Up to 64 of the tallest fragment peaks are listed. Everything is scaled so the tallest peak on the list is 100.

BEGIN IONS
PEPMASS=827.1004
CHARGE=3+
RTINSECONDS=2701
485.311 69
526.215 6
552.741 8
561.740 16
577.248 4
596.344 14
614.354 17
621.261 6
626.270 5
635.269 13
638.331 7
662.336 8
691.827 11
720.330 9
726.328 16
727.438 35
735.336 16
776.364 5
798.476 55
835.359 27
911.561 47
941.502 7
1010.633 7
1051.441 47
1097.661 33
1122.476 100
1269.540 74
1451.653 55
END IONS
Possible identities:
1. GDRYEVDTDAFLSVLALEPIQK (0.99)
Modifications: none; Molecular formula: C111H175N27O37; Calculated monoisotopic mass: 2478.2642 Da; Explained intensity: 96%; Cleavages seen: 13 of 21; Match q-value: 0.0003; Neutral mass: 2478.279 Da; Order taken from the database: G1-E5, T8-D9, P19-K22
Matched peaks:
485.31 y(4)
614.35 y(5) +E
727.44 y(6) +L
798.48 y(7) +A
911.56 y(8) +L
1010.63 y(9) +V
1097.66 y(10) +S
621.26 b(5)
720.33 b(6) +V
835.36 b(7) +D
1051.44 b(9) +TD
526.22 b(9)²⁺
1122.48 b(10) +A
561.74 b(10)²⁺
1269.54 b(11) +F
635.27 b(11)²⁺
691.83 b(12)²⁺ +L
735.34 b(13)²⁺ +S
596.34 y(5)-H2O
552.74 b(10)-H2O²⁺
626.27 b(11)-H2O²⁺
1451.65 b(13)-H2O
726.33 b(13)-H2O²⁺
776.36 b(14)-NH3²⁺

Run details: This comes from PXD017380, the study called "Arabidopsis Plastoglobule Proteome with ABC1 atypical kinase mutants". The sample derives from Arabidopsis thaliana. Conditions of this sample: strain: Col-0; time: 2.5 weeks growth; medium: soil, 16 hour photoperiod. The protease used was trypsin. The instrument was Q Exactive.